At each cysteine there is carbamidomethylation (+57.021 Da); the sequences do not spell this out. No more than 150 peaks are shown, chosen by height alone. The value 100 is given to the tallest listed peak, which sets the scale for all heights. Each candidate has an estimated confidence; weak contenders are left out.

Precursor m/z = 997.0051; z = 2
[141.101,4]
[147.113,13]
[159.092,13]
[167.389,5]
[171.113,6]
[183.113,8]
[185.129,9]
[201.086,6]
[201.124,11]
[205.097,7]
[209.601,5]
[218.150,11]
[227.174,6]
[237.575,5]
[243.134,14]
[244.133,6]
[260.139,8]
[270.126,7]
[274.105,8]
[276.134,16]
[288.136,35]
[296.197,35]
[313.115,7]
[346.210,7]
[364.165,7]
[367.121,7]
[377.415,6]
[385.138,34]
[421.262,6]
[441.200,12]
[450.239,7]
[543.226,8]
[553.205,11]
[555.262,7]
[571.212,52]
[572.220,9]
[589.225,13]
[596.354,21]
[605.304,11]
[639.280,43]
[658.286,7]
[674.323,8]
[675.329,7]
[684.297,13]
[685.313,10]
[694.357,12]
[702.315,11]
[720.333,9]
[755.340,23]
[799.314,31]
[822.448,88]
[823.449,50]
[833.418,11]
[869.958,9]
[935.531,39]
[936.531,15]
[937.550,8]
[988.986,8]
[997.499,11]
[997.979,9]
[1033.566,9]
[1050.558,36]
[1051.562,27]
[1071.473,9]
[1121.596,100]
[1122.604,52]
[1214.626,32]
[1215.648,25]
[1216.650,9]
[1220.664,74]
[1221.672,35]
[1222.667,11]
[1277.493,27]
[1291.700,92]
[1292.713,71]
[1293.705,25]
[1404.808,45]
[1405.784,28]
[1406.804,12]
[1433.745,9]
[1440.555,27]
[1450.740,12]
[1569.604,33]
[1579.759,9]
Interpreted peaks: 147.113 = y1+, 218.150 = y2+, 346.210 = y3+, 596.354 = y5+, 822.448 = y7+, 935.531 = y8+, 1050.558 = y9+, 1121.596 = y10+, 1220.664 = y11+, 1291.700 = y12+, 589.225 = b5+, 702.315 = b6+, 201.124 = y2-NH3+, 385.138 = b4-H2O+, 571.212 = b5-H2O+, 684.297 = b6-H2O+, 755.340 = b7-H2O+, 274.105 = a3+, 171.113 = int. AV, 185.129 = int. LA, 260.139 = int. TW-CO, 270.126 = int. TW-H2O, 288.136 = int. TW, 364.165 = int. PEH, 605.304 = int. PEHLQ, 159.092 = imm W, 572.220 = b5-H2O+ isotope, 823.449 = y7+ isotope, 936.531 = y8+ isotope, 1051.562 = y9+ isotope, 1122.604 = y10+ isotope, 1221.672 = y11+ isotope, 1222.667 = y11+ 2nd isotope, 1292.713 = y12+ isotope, 1293.705 = y12+ 2nd isotope
Top hit: EGDTWLAVADLPEHLQAK
Confidence in the match: 99%
Modifications: none; Error: +0.2 ppm; Matched intensity: 61%; Cleavages seen: 11 of 17; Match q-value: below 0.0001; Protein match: Cytochrome C biogenesis protein (B9G79_10845, A0A1Z3N992); Location: 162-179; Neutral mass: 1991.996 Da

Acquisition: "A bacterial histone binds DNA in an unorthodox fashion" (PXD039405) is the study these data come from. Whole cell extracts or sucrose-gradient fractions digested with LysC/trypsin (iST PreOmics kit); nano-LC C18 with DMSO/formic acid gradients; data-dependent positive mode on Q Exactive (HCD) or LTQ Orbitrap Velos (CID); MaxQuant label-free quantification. Sample details: organism: Bdellovibrio bacteriovorus; material: cells; extract: whole cell extract; method: Q Exactive, HCD, 120 min gradient. Proteins were cut into peptides with trypsin. Fragmentation | HCD.